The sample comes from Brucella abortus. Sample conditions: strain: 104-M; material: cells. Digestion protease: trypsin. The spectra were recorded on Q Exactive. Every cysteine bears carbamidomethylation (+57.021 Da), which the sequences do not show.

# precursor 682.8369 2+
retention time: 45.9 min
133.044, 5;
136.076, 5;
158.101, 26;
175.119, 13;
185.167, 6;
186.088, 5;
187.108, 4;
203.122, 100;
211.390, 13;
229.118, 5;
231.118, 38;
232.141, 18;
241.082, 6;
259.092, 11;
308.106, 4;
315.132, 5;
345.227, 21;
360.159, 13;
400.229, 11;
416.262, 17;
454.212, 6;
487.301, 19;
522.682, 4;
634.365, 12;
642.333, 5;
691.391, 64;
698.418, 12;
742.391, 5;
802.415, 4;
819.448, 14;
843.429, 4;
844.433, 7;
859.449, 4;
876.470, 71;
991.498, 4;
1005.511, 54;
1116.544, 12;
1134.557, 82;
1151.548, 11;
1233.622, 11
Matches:
#1 MVEEGQGFAALGR (high)
Formula: C58H93N17O19S | Monoisotopic mass: 1363.6554 Da | Matched intensity: 82% | Bond coverage: 12 of 12 | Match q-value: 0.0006 | Specificity: one end was not made by the enzyme
Ion assignments:
| m/z | ion |
|---|---|
| 175.119 | y1 |
| 186.088 | internal-GQ |
| 203.122 | a2 |
| 229.118 | internal-VE |
| 231.118 | b2 |
| 232.141 | y2 |
| 241.082 | internal-EE-18 |
| 259.092 | internal-EE |
| 315.132 | internal-EGQ |
| 345.227 | y3 |
| 360.159 | b3 |
| 416.262 | y4 |
| 487.301 | y5 |
| 634.365 | y6 |
| 691.391 | y7 |
| 802.415 | y8-17 |
| 819.448 | y8 |
| 859.449 | y9-17 |
| 876.470 | y9 |
| 1005.511 | y10 |
| 1116.544 | y11-18 |
| 1134.557 | y11 |
| 1233.622 | y12 |